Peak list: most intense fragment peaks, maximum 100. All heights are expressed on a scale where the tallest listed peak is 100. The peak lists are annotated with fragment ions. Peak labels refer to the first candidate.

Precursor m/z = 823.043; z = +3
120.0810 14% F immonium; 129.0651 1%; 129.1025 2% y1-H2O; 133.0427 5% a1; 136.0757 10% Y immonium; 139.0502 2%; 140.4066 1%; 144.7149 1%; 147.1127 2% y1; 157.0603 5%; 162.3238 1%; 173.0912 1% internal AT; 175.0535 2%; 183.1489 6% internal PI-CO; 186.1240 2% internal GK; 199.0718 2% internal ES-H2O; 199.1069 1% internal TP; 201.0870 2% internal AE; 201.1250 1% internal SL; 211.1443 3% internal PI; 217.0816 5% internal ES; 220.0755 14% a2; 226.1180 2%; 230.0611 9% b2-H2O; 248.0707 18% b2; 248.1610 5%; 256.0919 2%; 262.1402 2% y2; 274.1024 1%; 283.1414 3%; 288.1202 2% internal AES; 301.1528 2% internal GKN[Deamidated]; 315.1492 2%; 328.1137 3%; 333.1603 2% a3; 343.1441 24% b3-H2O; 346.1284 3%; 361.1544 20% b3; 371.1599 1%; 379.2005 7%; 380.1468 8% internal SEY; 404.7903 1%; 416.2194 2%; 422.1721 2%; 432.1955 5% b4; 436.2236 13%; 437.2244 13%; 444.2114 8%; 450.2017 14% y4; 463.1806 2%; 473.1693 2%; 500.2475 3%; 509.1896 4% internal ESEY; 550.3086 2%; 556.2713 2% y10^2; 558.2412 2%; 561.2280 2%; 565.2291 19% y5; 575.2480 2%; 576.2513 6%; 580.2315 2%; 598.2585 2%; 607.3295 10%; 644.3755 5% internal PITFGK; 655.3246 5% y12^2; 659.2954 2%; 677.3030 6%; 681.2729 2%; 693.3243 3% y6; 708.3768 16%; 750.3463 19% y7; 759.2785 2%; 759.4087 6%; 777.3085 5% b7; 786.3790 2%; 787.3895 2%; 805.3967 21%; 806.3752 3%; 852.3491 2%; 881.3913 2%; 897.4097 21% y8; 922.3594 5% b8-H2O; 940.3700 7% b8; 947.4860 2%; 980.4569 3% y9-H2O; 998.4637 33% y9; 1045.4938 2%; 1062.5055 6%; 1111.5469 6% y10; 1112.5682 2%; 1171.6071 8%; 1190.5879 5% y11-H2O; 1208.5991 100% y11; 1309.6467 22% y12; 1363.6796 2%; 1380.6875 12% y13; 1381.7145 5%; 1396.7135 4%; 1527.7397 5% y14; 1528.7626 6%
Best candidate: C[Carbamidomethyl]SLAESEYFATPITFGKN[Deamidated]GMDK
Confidence: near certain
Modifications: carbamidomethylation on C1 and deamidation on N18
Theoretical neutral mass: 2466.1083 Da
Matched intensity: 68%
Order not fixed by the main ion series: C1-S2, E5-E7, G19-M20

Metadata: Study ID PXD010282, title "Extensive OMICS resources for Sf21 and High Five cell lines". Organisms in this study: Spodoptera frugiperda and Trichoplusia ni. Conditions of this sample: strain: High Five; material: cells; extract: tryptic peptides, high pH reversed-phase prefractionated; method: MaxQuant Andromeda peak list, HCD FTMS. Proteins were subjected to digestion with trypsin. Where isotope peaks gave a fragment's charge, it was converted to its singly charged m/z.